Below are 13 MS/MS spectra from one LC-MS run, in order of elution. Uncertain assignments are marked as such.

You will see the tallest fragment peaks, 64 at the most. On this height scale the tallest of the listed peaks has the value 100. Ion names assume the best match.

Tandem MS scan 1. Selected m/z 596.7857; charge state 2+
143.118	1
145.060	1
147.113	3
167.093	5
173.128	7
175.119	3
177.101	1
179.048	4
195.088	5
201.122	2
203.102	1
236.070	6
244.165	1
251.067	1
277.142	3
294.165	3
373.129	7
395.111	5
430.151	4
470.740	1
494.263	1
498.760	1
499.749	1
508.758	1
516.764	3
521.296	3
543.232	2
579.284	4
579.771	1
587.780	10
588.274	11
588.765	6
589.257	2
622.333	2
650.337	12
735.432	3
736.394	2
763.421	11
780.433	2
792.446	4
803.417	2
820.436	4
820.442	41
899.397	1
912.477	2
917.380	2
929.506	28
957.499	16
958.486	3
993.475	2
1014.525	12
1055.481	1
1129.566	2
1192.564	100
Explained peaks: y1 = 179.048 | y2 = 236.070 | y3 = 373.129 | y4 = 430.151 | y5 = 543.232 | y8 = 899.397 | b2 = 294.165 | b4 = 521.296 | b5 = 650.337 | b6 = 763.421 | b7 = 820.442 | b8 = 957.499 | b9 = 1014.525 | b2-NH3 = 277.142 | b7-NH3 = 803.417 | b8-NH3(2+) = 470.740 | b9-H2O(2+) = 498.760 | a7 = 792.446 | a8 = 929.506 | prec-H2O(2+) = 587.780 | prec-NH3(2+) = 588.274 | prec = 1192.564 | internal-GH-CO = 167.093 | internal-GH = 195.088
Best hit: HRVQELGHGC(cam), probability 99%
Chemical formula: C48H77N19O15S
Monoisotopic mass: 1191.5567 Da
Backbone bonds with an ion: 7 of 9
Measured neutral mass: 1191.557 Da
Termini: one end was not made by the enzyme

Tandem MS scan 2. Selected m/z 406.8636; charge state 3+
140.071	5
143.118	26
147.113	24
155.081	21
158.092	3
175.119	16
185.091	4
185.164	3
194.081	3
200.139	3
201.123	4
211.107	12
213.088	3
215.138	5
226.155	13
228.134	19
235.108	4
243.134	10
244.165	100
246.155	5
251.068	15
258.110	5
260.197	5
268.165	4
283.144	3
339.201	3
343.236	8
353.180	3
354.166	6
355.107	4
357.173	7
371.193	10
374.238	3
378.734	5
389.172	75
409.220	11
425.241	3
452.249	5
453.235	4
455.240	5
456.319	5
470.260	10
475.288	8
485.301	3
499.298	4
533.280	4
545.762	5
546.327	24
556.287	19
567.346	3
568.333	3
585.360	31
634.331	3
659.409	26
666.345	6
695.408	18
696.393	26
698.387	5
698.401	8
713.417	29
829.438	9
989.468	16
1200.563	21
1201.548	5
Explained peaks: y1 = 175.119 | y2 = 246.155 | y3 = 409.220 | y4 = 556.287 | y5 = 698.401 | y6 = 829.438 | y7 = 989.468 | y8(2+) = 545.762 | y1-NH3 = 158.092 | b2-NH3 = 213.088
Best hit: QTC(cam)MK(me)FYAR, probability 40%
Measured neutral mass: 1217.569 Da

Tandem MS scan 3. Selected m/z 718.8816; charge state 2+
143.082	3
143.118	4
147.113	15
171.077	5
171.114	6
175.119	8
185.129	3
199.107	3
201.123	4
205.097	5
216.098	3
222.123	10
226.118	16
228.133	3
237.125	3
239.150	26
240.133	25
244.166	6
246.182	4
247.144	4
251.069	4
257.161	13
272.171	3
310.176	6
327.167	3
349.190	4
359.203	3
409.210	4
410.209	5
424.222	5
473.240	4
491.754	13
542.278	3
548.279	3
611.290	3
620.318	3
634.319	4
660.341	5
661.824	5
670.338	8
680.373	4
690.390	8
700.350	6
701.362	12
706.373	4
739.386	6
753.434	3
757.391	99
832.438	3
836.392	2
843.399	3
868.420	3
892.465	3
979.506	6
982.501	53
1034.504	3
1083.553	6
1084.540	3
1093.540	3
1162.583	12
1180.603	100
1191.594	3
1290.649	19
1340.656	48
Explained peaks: y1 = 147.113 | y2 = 246.182 | y3 = 349.190 | y6 = 660.341 | y7 = 757.391 | y9 = 982.501 | y9(2+) = 491.754 | y10 = 1083.553 | y10(2+) = 542.278 | y11 = 1180.603 | b2 = 257.161 | b6 = 680.373 | b12 = 1290.649 | y7-H2O = 739.386 | y8-NH3 = 868.420 | y11-H2O = 1162.583 | b2-H2O = 239.150 | b2-NH3 = 240.133 | internal-PT-CO = 171.114 | internal-PT = 199.107 | internal-QP = 226.118 | internal-QPT = 327.167 | internal-PPVD = 409.210 | internal-QPTP = 424.222 | internal-PQPPVD = 634.319
Best hit: KQPTPQPPVDCVK, probability 99%
Chemical formula: C63H105N17O19S
Monoisotopic mass: 1435.7493 Da
Backbone bonds with an ion: 8 of 12
Measured neutral mass: 1435.749 Da

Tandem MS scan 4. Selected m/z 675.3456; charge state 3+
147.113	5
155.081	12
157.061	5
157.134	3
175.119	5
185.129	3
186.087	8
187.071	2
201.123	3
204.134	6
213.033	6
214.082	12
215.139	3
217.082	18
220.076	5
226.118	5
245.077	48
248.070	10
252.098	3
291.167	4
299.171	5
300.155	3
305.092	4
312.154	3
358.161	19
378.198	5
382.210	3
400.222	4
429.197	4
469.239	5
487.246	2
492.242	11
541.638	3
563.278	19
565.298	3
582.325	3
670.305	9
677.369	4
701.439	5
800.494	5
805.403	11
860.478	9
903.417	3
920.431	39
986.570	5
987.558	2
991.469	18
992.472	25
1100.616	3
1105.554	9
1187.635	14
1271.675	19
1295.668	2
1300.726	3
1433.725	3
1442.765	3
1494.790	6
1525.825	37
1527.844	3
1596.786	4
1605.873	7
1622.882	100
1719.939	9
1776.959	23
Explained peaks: y1 = 147.113 | y5 = 701.439 | y6 = 800.494 | y8 = 986.570 | y9 = 1100.616 | y10 = 1187.635 | y11 = 1300.726 | y13 = 1525.825 | y14 = 1622.882 | y15 = 1719.939 | y15(2+) = 860.478 | y16 = 1776.959 | b2 = 248.070 | b3 = 305.092 | y14-NH3 = 1605.873 | a2 = 220.076
Best hit: SC(cam)GPPPQLSNGEVK(fo)EIRK, probability 85%
Chemical formula: C85H142N26O29S
Monoisotopic mass: 2023.0157 Da
Backbone bonds with an ion: 11 of 17
Measured neutral mass: 2023.015 Da

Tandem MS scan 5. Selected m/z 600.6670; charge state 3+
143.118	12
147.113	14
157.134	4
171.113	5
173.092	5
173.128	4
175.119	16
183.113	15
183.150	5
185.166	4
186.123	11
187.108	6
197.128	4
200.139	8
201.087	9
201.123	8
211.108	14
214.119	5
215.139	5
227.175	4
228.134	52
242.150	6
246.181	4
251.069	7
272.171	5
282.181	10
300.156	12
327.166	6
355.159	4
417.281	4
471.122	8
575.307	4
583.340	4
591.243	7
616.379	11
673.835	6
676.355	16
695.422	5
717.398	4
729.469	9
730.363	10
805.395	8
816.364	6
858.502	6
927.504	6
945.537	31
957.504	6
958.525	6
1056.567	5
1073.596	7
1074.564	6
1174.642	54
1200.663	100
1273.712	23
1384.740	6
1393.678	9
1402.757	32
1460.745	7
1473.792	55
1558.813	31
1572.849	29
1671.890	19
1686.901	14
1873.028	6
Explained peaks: y1 = 147.113 | y3 = 417.281 | y5 = 616.379 | y6 = 729.469 | y7 = 858.502 | y8 = 945.537 | y9 = 1073.596 | y10 = 1174.642 | y11 = 1273.712 | y12 = 1402.757 | y13 = 1473.792 | y14 = 1572.849 | y15 = 1686.901 | b2 = 228.134 | y9-NH3 = 1056.567 | y12-H2O = 1384.740 | b2-NH3 = 211.108 | a2 = 200.139 | internal-VA-CO = 143.118 | internal-VA = 171.113 | internal-AE-CO = 173.092 | internal-VT-CO = 173.128 | internal-VT-H2O = 183.113 | internal-NV-CO = 186.123 | internal-AE = 201.087 | internal-VT = 201.123 | internal-NV = 214.119 | internal-VAE = 300.156
Best hit: LNVAEVTQSEIAQK(me)QK, probability 80% / LNVAEVTQSEIAQKQK(me), probability 10%
The peaks do not settle the modification site.
Measured neutral mass: 1798.979 Da

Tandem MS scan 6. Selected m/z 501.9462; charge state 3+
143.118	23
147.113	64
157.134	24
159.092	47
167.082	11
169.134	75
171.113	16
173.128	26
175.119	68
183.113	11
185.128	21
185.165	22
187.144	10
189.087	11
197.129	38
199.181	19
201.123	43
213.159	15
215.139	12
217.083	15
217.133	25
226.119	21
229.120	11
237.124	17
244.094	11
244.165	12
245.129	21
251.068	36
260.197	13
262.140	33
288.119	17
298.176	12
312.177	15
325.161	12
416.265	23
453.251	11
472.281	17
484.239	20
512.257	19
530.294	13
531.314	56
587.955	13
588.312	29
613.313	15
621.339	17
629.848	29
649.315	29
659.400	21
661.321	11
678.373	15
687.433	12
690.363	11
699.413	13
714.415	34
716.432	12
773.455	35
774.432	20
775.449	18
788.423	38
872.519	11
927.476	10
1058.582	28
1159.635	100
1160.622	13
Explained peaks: y1 = 147.113 | y2 = 262.140 | y5 = 531.314 | y6 = 659.400 | y7 = 773.455 | y8 = 872.519 | y9(2+) = 472.281 | y10 = 1058.582 | y11 = 1159.635 | y12(2+) = 629.848 | y13(2+) = 678.373 | b2 = 245.129 | b12(2+) = 621.339 | a2 = 217.133 | internal-TDA = 288.119 | internal-PVT = 298.176 | internal-PVTDA = 484.239
Best hit: FPVTDAVNKGLVDK isolated at M+1, probability 99%
Chemical formula: C68H111N17O21
Monoisotopic mass: 1501.8140 Da
Backbone bonds with an ion: 11 of 13
Measured neutral mass: 1502.817 Da (M+1 peak)

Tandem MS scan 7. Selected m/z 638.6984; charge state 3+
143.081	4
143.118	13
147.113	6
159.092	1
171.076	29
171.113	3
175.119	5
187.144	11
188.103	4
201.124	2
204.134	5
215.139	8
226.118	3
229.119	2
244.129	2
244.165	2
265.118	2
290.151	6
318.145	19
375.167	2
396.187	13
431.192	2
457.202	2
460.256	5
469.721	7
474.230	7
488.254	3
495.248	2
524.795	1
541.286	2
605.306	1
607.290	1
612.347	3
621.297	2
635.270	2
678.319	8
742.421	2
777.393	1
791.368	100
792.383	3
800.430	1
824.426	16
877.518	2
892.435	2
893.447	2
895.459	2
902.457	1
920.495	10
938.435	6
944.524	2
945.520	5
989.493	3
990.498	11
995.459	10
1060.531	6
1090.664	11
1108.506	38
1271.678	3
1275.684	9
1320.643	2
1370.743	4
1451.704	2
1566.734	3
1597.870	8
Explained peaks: y1 = 147.113 | y2 = 204.134 | y8 = 877.518 | y10 = 1090.664 | b6 = 612.347 | b8 = 824.426 | b9 = 895.459 | b12 = 1271.678 | b13 = 1370.743 | b14(2+) = 742.421 | b15 = 1597.870
Best hit: VRGEVAPDAK(me)SFVLNLGK, probability 40%
Measured neutral mass: 1913.073 Da

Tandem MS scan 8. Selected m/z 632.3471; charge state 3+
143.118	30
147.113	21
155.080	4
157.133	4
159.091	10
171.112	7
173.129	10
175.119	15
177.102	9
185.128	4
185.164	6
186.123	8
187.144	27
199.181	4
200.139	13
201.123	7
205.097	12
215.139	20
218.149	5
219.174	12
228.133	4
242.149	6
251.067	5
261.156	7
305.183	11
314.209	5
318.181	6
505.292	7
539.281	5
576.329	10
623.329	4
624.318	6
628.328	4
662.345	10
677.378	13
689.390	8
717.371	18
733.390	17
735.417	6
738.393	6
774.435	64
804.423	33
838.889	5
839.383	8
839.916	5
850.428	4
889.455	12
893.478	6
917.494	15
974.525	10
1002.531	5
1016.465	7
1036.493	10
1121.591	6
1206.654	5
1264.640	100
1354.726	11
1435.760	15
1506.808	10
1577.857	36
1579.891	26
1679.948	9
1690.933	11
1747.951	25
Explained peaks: y1 = 147.113 | y2 = 218.149 | y3 = 305.183 | y5 = 505.292 | y6 = 576.329 | y7 = 677.378 | y8 = 774.435 | y9 = 889.455 | y10 = 1002.531 | y13 = 1435.760 | y14 = 1506.808 | y15 = 1577.857 | y16 = 1690.933 | y17 = 1747.951 | b2 = 205.097 | b3 = 318.181 | b8 = 893.478 | b10 = 1121.591 | y2-H2O = 200.139 | y2-NH3 = 201.123 | a2 = 177.102 | internal-GIA = 242.149
Best hit: FGIAAK(me)YQLDPTASISAK, probability 80%
Measured neutral mass: 1894.019 Da

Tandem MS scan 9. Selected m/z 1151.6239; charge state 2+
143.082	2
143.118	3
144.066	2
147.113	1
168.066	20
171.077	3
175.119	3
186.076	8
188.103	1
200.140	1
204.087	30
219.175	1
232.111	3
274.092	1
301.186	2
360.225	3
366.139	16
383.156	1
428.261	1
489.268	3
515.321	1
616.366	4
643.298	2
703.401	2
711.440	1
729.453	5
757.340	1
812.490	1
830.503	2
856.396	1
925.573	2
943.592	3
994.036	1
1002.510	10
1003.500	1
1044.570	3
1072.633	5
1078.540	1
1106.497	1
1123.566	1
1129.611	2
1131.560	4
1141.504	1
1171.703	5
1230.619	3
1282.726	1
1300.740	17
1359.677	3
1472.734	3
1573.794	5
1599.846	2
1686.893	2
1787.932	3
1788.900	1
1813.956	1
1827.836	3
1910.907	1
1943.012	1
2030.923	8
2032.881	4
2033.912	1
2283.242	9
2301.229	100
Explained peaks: y1 = 147.113 | y3 = 360.225 | y4 = 489.268 | y6 = 703.401 | y9 = 1002.510 | y10 = 1131.560 | y11 = 1230.619 | y12 = 1359.677 | y13 = 1472.734 | y14 = 1573.794 | y15 = 1686.893 | y16 = 1787.932 | y18(2+) = 994.036 | y19(2+) = 1044.570 | b5 = 515.321 | b6 = 616.366 | b7 = 729.453 | b8 = 830.503 | b9 = 943.592 | b10 = 1072.633 | b11 = 1171.703 | b12 = 1300.740 | b15 = 1599.846 | b17 = 1813.956 | b18 = 1943.012 | b7-H2O = 711.440 | b8-H2O = 812.490 | b9-H2O = 925.573 | b12-H2O = 1282.726 | internal-TGK(me) = 301.186 | internal-PSDTIE = 643.298
Best hit: TLTGK(me)TITLEVEPSDTIENVK, probability 85%
Chemical formula: C100H172N24O37
Monoisotopic mass: 2301.2315 Da
Backbone bonds with an ion: 14 of 20
Measured neutral mass: 2301.233 Da

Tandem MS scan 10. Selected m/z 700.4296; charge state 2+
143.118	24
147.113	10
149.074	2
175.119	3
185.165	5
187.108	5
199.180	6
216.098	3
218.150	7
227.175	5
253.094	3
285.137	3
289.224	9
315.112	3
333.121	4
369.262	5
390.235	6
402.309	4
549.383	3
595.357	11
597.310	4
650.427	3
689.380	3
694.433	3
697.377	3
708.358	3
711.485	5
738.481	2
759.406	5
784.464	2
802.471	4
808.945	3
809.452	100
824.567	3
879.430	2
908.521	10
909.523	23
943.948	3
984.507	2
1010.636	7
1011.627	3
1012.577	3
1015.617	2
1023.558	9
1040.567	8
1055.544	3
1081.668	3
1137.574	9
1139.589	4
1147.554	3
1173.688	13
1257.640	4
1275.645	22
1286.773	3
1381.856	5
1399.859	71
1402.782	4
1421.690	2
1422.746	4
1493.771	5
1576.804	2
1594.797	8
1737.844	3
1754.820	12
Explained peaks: y1 = 147.113 | y2 = 218.150 | y4 = 390.235 | y7 = 689.380 | y8 = 802.471 | y10 = 1015.617 | y12 = 1173.688 | y13 = 1286.773 | b2 = 227.175 | b7 = 711.485 | b8 = 824.567 | b10 = 1010.636 | b11 = 1081.668 | y8-H2O = 784.464 | a2 = 199.180 | prec = 1399.859
Best hit: LLSAAK(me)ILADATAK, probability 90%
Chemical formula: C63H114N16O19
Monoisotopic mass: 1398.8446 Da
Backbone bonds with an ion: 10 of 13
Measured neutral mass: 1398.845 Da

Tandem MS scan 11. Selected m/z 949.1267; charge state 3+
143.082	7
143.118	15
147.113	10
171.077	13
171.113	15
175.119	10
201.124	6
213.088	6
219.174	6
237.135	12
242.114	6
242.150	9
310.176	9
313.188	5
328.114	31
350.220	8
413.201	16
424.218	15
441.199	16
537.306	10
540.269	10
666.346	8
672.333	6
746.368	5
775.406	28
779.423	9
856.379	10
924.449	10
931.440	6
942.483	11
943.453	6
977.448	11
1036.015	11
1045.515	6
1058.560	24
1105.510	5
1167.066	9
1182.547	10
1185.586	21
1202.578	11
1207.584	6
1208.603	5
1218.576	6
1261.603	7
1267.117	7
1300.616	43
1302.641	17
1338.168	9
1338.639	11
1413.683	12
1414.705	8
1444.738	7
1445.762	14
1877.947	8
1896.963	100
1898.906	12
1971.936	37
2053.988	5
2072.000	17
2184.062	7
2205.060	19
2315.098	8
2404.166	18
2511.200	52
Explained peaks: y1 = 175.119 | y8 = 977.448 | y9 = 1105.510 | y10 = 1218.576 | y18(2+) = 1045.515 | y19 = 2205.060 | y20(2+) = 1167.066 | y21 = 2404.166 | y21(2+) = 1202.578 | y22(2+) = 1267.117 | y23(2+) = 1302.641 | b2 = 171.113 | b3 = 242.150 | b4 = 313.188 | b12 = 1185.586 | b20(2+) = 1036.015 | y17-NH3 = 1971.936 | y18-H2O = 2072.000 | y20-H2O = 2315.098 | b5-H2O = 424.218 | b20-NH3 = 2053.988 | a2 = 143.118 | prec-NH3(3+) = 943.453
Best hit: AVAAEAQDTATRVQSQLQAMQEN(deam)VER, probability 60% / AVAAEAQDTATRVQSQLQAMQ(deam)ENVER, probability 30%
The peaks do not settle the modification site.
Measured neutral mass: 2844.358 Da

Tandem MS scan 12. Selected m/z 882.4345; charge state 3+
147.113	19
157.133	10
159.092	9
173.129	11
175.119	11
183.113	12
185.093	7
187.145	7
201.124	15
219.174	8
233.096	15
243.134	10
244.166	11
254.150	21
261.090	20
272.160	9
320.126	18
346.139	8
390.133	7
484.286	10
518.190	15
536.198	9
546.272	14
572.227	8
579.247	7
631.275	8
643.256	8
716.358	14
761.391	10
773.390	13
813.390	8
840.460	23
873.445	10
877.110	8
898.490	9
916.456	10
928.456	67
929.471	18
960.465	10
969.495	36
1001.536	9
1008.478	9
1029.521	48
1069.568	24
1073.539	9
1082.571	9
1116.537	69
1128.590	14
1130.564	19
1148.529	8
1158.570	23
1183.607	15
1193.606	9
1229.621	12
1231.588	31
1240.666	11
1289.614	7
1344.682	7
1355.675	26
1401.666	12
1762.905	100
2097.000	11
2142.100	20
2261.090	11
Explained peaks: y1 = 147.113 | y4 = 484.286 | y7 = 840.460 | y8 = 969.495 | y9 = 1082.571 | y11 = 1240.666 | y12 = 1355.675 | y19 = 2142.100 | b2 = 261.090 | b3 = 390.133 | b8 = 916.456 | b9 = 1029.521 | b10 = 1158.570 | b11 = 1289.614 | y21-H2O(2+) = 1183.607 | a2 = 233.096 | a9 = 1001.536 | internal-GTL-H2O = 254.150 | internal-GTL = 272.160
Best hit: MEEIGRISIEMN(deam)GTLEDQLSHLK isolated at M+1, probability 90%
Chemical formula: C111H186N30O40S2
Monoisotopic mass: 2643.2884 Da
Backbone bonds with an ion: 13 of 22
Measured neutral mass: 2644.282 Da (M+1 peak)

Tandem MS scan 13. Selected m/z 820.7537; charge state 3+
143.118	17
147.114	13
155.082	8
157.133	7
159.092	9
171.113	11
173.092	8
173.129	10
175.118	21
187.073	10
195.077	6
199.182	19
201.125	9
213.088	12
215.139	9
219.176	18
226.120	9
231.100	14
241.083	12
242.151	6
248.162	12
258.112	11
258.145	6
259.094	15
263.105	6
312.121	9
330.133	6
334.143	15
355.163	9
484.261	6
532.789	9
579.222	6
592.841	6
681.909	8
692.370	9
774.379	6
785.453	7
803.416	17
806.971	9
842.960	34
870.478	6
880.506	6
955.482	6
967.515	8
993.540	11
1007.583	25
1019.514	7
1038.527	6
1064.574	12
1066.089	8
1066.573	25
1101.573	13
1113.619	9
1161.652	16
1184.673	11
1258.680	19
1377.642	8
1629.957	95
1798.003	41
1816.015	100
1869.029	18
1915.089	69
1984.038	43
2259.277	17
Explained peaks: y1 = 147.114 | y2 = 248.162 | y8 = 785.453 | y11 = 1113.619 | y12 = 1184.673 | y12(2+) = 592.841 | y16(2+) = 842.960 | y17 = 1798.003 | y18 = 1869.029 | y19 = 1984.038 | y21(2+) = 1101.573 | b2 = 259.094 | b3 = 330.133 | b2-H2O = 241.083 | b3-H2O = 312.121 | a2 = 231.100 | internal-GVT = 258.145 | internal-AFD = 334.143
Best hit: EEAFDAIC(cam)QLVAGK(me)EPANVGVTK, probability 75% / EEAFDAIC(cam)QLVAGKE(me)PANVGVTK, probability 10%
The peaks do not settle the modification site.
Measured neutral mass: 2459.239 Da

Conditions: The biological source of the sample is Homo sapiens. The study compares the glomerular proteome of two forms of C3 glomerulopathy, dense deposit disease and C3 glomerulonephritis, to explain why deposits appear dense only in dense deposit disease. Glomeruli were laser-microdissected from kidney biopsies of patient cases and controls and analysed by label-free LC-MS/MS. Conditions of this sample: material: laser-microdissected glomeruli (FFPE kidney biopsy); clinical group: C3 glomerulonephritis. enzyme=trypsin.